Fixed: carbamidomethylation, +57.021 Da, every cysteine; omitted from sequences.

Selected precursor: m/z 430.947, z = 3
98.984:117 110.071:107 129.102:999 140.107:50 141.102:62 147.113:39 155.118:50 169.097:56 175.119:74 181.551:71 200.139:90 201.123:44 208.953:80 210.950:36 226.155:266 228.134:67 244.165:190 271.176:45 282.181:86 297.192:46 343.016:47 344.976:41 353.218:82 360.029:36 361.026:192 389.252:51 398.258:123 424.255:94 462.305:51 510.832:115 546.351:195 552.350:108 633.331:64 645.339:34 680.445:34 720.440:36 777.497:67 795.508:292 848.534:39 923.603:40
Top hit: AKAPKPK[+56.0262]AAKPK, likely; or AKAPKPKAAK[+56.0262]PK, unlikely
These differ only in where the modification sits.
Taxon: Homo sapiens; Neutral mass: 1289.819 Da
Peak assignments (first sequence): y1-18 129.102, y7 795.508, y2-18 226.155, y10^2 546.351, y2 244.165, y7^2 398.258, y9^2 510.832, int PK[+56.0262]AAK 552.350, int PK[+56.0262]AA 424.255, b2 200.139, int PK[+56.0262]A 353.218, b7 777.497, b7^2 389.252, y8^2 462.305, b6^2 297.192, b3 271.176, y8 923.603, b8 848.534, y1 147.113

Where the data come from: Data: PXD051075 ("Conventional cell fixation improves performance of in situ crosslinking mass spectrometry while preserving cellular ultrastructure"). Species in the dataset: Escherichia coli and Homo sapiens. Recorded for this sample: strain: A549; material: cells; treatment: 4% formaldehyde fixation; dose: 1 mM labeling reagent; time: 30 min labeling; medium: Ham's F-12K with 10% FBS. The proteins were cleaved with trypsin. Instrument: Orbitrap Eclipse (fragmentation by HCD).